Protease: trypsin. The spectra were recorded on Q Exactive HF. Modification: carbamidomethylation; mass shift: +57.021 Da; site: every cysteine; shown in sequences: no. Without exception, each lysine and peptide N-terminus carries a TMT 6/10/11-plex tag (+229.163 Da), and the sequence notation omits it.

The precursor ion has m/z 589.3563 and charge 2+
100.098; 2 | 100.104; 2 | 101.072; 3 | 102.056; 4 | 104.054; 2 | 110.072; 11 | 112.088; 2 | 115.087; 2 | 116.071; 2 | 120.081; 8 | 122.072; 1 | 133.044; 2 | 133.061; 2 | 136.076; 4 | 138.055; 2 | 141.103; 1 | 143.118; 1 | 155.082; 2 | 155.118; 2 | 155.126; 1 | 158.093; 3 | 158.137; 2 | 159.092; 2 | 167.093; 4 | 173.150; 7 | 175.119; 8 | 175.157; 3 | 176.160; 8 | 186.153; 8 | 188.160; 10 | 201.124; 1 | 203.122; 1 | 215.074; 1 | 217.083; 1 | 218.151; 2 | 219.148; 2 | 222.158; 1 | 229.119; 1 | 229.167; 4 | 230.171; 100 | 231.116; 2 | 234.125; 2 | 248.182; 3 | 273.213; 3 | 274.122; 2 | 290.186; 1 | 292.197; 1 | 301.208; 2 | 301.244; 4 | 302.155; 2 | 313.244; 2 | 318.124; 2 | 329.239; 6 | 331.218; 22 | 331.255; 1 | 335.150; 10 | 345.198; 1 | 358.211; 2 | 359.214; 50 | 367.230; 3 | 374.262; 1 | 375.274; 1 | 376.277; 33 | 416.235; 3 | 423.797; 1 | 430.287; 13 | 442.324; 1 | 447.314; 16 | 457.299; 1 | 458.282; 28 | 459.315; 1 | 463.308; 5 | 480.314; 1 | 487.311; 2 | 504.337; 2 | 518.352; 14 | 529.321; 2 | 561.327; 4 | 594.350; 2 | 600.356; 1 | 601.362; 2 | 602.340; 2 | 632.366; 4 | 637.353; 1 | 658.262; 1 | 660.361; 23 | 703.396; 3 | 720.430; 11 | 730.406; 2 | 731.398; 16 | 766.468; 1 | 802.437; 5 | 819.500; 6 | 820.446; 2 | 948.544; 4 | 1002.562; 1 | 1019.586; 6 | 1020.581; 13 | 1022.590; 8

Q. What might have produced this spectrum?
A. EVMAAAK
Confidence in the match: 0.90

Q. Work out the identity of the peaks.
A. 102.056 (imm(E)), 104.054 (imm(M)), 203.122 (VM-CO internal), 230.171 (intact tag), 231.116 (VM internal), 274.122 (MAA internal), 302.155 (VMA internal), 331.218 (a1), 359.214 (b1), 376.277 (y1), 430.287 (a2), 447.314 (y2), 458.282 (b2), 518.352 (y3), 561.327 (a3), 632.366 (a4), 660.361 (b4), 720.430 (y5), 731.398 (b5), 802.437 (b6), 819.500 (y6)